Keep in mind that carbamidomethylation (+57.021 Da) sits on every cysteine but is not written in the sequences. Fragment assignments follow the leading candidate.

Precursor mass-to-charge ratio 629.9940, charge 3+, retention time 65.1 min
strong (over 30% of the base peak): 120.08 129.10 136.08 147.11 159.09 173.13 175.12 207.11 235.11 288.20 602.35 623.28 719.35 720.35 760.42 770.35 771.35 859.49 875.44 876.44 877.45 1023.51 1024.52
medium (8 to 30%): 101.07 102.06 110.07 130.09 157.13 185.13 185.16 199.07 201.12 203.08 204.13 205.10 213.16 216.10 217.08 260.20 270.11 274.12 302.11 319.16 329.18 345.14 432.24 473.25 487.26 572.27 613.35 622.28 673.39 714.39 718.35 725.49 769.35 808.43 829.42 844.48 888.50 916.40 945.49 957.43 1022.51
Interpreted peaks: [(101.07, "imm Q"), (102.06, "imm E"), (129.10, "y1-18"), (130.09, "y1-17"), (147.11, "y1"), (199.07, "b2-18"), (204.13, "y2"), (216.10, "SAG internal"), (217.08, "b2"), (270.11, "b3-18"), (319.16, "y3"), (329.18, "SAGL internal"), (345.14, "SQE internal"), (432.24, "y4"), (572.27, "b6"), (602.35, "y6"), (673.39, "y7"), (760.42, "y8"), (769.35, "b8-18"), (859.49, "y9"), (916.40, "b9")]
Sequence: DTAQGVSQELVSAGLIDGK (very strong)
Modified residues: none; Elemental formula: C79H134N22O31; Bond coverage: 11 of 18; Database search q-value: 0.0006; Stretches of unproven order: D1-T2, A3-V6, S7-E9, G14-L15

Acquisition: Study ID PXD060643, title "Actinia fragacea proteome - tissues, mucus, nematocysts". This one is from Actinia fragacea. SDT lysis with sonication (tissues homogenised), FASP with trypsin digestion, C18 desalting; nano-LC-MS/MS on PepMap C18 column, Q Exactive HF, positive mode, data-dependent top-15 acquisition. Sample details: material: nematocysts; extract: SDT buffer protein extract, trypsin digest. The protein sample was treated with trypsin for digestion. The mass spectrometer was Q Exactive HF.